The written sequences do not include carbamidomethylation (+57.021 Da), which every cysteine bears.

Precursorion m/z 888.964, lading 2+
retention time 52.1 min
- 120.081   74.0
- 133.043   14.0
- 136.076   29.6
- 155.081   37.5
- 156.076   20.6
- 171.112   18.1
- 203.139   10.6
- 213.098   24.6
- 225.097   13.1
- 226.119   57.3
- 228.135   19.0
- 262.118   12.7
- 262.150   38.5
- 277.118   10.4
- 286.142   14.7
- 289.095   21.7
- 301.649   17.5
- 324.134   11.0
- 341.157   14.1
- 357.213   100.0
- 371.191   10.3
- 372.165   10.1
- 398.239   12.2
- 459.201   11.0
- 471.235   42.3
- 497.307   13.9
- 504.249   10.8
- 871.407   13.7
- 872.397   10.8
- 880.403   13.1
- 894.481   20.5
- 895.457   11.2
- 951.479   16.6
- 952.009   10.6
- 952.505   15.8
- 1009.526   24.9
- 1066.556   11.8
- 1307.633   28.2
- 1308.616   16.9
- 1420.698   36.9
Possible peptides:
- VADALASAAGHLDDLPGAL (low)
Observed mass: 1775.913 Da
What each peak is:
b2 171.11
y2 203.14
int(PGA) 226.12
b3 286.14
y4 357.21
int(ADAL) 371.19
b14 1307.63
b15 1420.70

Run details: The sample originates from Mus musculus. Recorded for this sample: material: prostate tissue small extracellular vesicles; extract: ultracentrifugation with iodixanol density cushion. The protease here was trypsin. Mass spectrometer Q Exactive HF, fragmentation HCD.